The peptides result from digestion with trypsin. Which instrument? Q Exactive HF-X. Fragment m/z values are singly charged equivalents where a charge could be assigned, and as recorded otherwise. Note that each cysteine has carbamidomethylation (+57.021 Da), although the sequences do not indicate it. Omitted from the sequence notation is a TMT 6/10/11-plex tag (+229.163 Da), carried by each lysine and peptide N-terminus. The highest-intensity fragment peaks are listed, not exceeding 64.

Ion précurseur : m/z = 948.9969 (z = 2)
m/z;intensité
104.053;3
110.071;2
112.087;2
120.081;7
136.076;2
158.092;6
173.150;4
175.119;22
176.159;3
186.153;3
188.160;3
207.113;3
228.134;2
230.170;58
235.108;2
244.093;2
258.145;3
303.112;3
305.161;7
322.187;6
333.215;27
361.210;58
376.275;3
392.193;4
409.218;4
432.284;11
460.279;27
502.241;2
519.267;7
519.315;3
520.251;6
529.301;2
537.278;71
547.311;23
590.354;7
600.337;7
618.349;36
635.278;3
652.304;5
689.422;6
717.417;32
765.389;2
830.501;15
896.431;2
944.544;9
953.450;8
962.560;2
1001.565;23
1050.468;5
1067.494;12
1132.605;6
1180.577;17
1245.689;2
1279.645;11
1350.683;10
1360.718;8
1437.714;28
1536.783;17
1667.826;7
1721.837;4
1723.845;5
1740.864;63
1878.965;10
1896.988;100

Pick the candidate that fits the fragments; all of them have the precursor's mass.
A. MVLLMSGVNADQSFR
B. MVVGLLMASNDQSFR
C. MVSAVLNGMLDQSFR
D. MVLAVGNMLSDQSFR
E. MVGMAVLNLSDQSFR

MVSAVLNGMLDQSFR (C). Looking at matched b and y ions, we get 11 for A, 11 for B, 25 for C, 11 for D and 11 for E.

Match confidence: 99%
Ion assignments: parent = 1896.988 | y4 = 537.278 | cleaved tag = 230.170 | b1 = 361.210 | b4 = 618.349 | b5 = 717.417 | y13 = 1437.714 | b2 = 460.279 | a1 = 333.215 | b3 = 547.311 | b8 = 1001.565 | y1 = 175.119 | y10 = 1180.577 | y14 = 1536.783 | b6 = 830.501 | y9 = 1067.494 | a2 = 432.284 | y11 = 1279.645 | y12 = 1350.683 | b7 = 944.544 | b11 = 1360.718 | y8 = 953.450 | y2-NH3 = 305.161 | a4 = 590.354 | imm(F) = 120.081 | y4-H2O = 519.267 | b4-H2O = 600.337 | a5 = 689.422 | y4-NH3 = 520.251 | b9 = 1132.605 | y2 = 322.187 | y1-NH3 = 158.092 | y5 = 652.304 | y9-NH3 = 1050.468 | y3 = 409.218 | y3-NH3 = 392.193 | a3 = 519.315 | imm(M) = 104.053 | int. SF-CO = 207.113 | y5-NH3 = 635.278 | int. NGM = 303.112 | int. VSA = 258.145 | int. DQ = 244.093 | imm(R-NH3) = 112.087 | b10 = 1245.689 | y6 = 765.389 | y7 = 896.431 | int. LN = 228.134 | int. SF = 235.108 | b3-H2O = 529.301